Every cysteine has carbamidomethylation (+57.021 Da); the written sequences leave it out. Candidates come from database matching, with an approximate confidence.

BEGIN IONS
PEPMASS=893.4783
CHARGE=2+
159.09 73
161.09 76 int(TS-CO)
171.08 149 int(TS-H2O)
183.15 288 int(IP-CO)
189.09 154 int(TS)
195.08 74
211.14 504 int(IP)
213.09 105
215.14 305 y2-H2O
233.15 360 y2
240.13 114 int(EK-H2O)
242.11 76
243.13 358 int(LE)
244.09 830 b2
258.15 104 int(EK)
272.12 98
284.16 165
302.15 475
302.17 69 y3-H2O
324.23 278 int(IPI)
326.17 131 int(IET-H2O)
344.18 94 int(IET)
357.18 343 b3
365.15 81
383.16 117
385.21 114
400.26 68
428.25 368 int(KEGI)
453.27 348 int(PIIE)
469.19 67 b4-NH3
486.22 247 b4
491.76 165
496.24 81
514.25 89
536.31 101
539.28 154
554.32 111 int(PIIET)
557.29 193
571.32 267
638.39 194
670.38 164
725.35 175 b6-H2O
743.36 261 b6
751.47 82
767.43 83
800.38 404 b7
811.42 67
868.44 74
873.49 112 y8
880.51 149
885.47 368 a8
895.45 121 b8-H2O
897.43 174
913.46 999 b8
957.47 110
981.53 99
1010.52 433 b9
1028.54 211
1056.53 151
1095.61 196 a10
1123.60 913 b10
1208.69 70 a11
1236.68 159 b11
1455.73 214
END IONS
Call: DQLEKEGIPIIETSTL
Probability: 99%
Modifications: none
Molecular formula: C78H132N18O29
Calculated mass: 1784.9408 Da
Precursor error: +0.7 ppm
Matched intensity: 69%
Protein match: Nucleolar GTP-binding protein 1 (nog-1, O44411)
Position in protein: 309-324
Observed mass: 1784.942 Da

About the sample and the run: Sample species: Caenorhabditis elegans. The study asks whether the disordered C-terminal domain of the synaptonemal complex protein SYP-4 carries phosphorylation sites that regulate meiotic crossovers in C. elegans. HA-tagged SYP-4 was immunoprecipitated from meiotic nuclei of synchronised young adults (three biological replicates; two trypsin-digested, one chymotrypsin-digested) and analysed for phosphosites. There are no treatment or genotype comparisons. Experimental condition: strain: syp-4::ha(ie29); gfp::cosa-1(meIs8); genotype: HA-tagged SYP-4, GFP-tagged COSA-1; material: meiotic nuclei from germline; time: young adult (48 hours after L1); medium: peptone-enriched nematode growth medium with E. coli OP50; treatment: bait: anti-HA antibody (SYP-4::HA); extract: anti-HA immunoprecipitation, in-gel digestion. Digestion was done with chymotrypsin.